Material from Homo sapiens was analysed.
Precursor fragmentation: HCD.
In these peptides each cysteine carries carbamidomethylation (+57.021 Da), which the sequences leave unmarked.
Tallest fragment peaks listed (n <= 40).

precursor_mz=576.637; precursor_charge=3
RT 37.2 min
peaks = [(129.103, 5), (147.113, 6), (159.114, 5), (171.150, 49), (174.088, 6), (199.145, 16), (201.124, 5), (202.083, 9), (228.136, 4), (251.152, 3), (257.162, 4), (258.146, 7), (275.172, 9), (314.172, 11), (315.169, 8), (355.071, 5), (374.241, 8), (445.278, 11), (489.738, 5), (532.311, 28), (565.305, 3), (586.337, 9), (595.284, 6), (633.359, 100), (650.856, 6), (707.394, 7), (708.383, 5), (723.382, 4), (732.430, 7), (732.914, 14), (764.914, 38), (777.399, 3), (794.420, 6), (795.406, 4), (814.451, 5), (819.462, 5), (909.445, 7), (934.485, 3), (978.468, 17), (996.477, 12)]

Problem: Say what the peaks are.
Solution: 147.113 is y1+; 275.172 is y2+; 374.241 is y3+; 445.278 is y4+; 532.311 is y5+; 633.359 is y6+; 732.430 is y7+; 819.462 is y8+; 934.485 is y9+; 202.083 is b2+; 315.169 is b3+; 723.382 is b7+; 794.420 is b8+; 909.445 is b9+; 996.477 is b10+; 129.103 is y1-H2O+; 257.162 is y2-H2O+; 258.146 is y2-NH3+; 777.399 is b8-NH3+; 978.468 is b10-H2O+; 489.738 is b10-H2O++; 174.088 is a2+; 201.124 is internal-SI; 228.136 is internal-VQ; 251.152 is internal-LH

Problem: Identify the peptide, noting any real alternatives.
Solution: NSILHSAADSVTSAVQK (very high)

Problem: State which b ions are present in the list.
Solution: b2, b3, b7, b8, b9 and b10.

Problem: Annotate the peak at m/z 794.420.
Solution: It is b8+ at m/z 794.420: the first 8 residues (NSILHSAA), charge 1+.

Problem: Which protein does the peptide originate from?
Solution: Syntaxin-binding protein 6 (STXBP6, Q8NFX7), residues 152 to 168.